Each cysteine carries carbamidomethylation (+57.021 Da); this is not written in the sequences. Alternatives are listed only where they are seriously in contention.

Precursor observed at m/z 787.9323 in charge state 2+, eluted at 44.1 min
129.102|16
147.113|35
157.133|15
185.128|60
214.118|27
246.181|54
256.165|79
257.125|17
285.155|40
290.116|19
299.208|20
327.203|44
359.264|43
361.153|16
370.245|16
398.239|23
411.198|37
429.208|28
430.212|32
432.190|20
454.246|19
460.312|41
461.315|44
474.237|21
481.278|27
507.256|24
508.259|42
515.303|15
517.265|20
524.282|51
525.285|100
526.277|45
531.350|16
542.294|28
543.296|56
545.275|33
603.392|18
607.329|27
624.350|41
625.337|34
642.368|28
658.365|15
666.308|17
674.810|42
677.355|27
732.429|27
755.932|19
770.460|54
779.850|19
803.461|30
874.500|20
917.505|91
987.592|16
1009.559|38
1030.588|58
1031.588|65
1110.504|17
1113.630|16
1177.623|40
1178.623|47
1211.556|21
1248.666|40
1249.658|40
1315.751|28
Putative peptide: IAAAAM[Oxidation]INANSATIVK
Estimated probability: 0.99
PTMs: oxidation on M6 | Formula: C67H119N19O22S | Theoretical neutral mass: 1573.8498 Da | Error: +0.2 ppm | Share of listed intensity explained: 50% | Species: Synechocystis sp.
Peak labels: 129.102 [y1-H2O] | 147.113 [y1] | 157.133 [a2] | 185.128 [b2] | 214.118 [internal-AAA] | 246.181 [y2] | 256.165 [b3] | 285.155 [internal-AAAA] | 290.116 [internal-AAM[Oxidation]] | 299.208 [a4] | 327.203 [b4] | 359.264 [y3] | 361.153 [internal-AAAM[Oxidation]] | 370.245 [a5] | 398.239 [b5] | 460.312 [y4] | 481.278 [b6-CH4SO] | 531.350 [y5] | 545.275 [b6] | 658.365 [b7] | 732.429 [y7] | 755.932 [prec-CH4SO 2+] | 803.461 [y8] | 917.505 [y9] | 1030.588 [y10] | 1031.588 [y10 M+1] | 1113.630 [y11-CH4SO] | 1177.623 [y11] | 1178.623 [y11 M+1] | 1248.666 [y12]

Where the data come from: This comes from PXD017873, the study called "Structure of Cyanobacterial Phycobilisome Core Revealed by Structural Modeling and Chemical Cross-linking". This sample is of Synechocystis sp. PCC 6803 substr. GT-S origin. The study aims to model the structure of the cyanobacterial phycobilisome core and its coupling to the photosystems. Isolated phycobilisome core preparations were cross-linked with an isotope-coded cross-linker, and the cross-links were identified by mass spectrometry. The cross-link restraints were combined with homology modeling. Sample conditions: treatment: BS3 chemical cross-linking. Cleavage enzyme: trypsin. The peptides were measured on Q Exactive HF.